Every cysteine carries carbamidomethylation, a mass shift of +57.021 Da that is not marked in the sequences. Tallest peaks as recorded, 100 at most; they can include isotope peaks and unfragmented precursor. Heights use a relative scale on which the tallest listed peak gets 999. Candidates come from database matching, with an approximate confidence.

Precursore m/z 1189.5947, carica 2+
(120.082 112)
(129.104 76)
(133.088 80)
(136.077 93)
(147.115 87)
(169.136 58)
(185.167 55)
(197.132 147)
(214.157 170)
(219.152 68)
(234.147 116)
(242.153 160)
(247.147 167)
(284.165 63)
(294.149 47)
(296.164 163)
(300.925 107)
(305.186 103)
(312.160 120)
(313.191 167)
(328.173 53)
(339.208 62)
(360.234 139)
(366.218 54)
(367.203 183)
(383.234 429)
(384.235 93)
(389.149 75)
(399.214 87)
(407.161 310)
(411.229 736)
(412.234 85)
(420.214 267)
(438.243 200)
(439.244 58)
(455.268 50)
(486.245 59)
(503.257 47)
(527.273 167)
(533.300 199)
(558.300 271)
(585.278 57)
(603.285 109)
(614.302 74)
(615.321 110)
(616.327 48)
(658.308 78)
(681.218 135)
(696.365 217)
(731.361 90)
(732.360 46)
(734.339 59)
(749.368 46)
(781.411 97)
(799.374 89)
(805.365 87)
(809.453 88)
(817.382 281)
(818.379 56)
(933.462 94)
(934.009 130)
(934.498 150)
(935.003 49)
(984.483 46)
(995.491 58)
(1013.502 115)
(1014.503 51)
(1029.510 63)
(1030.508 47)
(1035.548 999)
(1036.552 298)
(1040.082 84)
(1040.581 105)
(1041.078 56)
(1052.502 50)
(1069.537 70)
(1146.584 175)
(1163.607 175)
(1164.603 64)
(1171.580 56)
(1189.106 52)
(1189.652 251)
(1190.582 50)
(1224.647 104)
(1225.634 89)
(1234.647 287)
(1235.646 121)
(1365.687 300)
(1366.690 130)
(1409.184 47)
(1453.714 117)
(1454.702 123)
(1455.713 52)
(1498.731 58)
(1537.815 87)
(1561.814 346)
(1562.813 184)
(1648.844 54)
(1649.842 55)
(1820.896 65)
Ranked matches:
- [Gln->pyro-Glu]-QSLVFGDSPVMAQPELYIDASK - 0.99
Modified residues: cyclisation to pyroglutamate on the N-terminus
Calculated mass: 2377.1512 Da
Cleavages seen: 17 of 21
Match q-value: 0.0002
Taxon: Carnobacterium maltaromaticum
Residues the ladder does not order: Q1-L3, P9-V10, P14-E15
What each peak is: 1035.548 (y9); 411.229 (b4); 383.234 (a4); 1561.814 (y14); 407.161 (internal FGDS); 1365.687 (y12); 1036.552 (y9 iso1); 1234.647 (y11); 817.382 (b8); 558.300 (b5); 420.214 (y4); 696.365 (y6); 533.300 (y5); 1562.813 (y14 iso1); 1146.584 (y10-17); 1163.607 (y10); 527.273 (internal PVMAQ); 247.147 (internal VF); 197.132 (internal PV); 360.234 (internal LVF); 1366.690 (y12 iso1); 1235.646 (y11 iso1); 312.160 (b3); 234.147 (y2); 1013.502 (b10); 120.082 (Imm-F); 615.321 (b6); 305.186 (y3); 781.411 (y14^2+); 384.235 (a4 iso1); 136.077 (Imm-Y); 799.374 (b8-18); 809.453 (y7); 147.115 (y1); 399.214 (internal PVMA); 412.234 (b4 iso1); 129.104 (y1-18); 219.152 (internal VF-28); 1820.896 (y17); 1164.603 (y10 iso1); 284.165 (a3); 169.136 (internal PV-28); 995.491 (b10-18); 818.379 (b8 iso1); 1649.842 (y15 iso1); 1648.844 (y15); 328.173 (internal PVM); 1014.503 (b10 iso1); 616.327 (b6 iso1); 503.257 (internal PELY); 294.149 (b3-18); 984.483 (y18^2+)

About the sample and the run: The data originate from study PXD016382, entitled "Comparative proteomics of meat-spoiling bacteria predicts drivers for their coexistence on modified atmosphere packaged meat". Peptides were generated by digestion with trypsin. These are HCD spectra acquired on Q Exactive HF-X.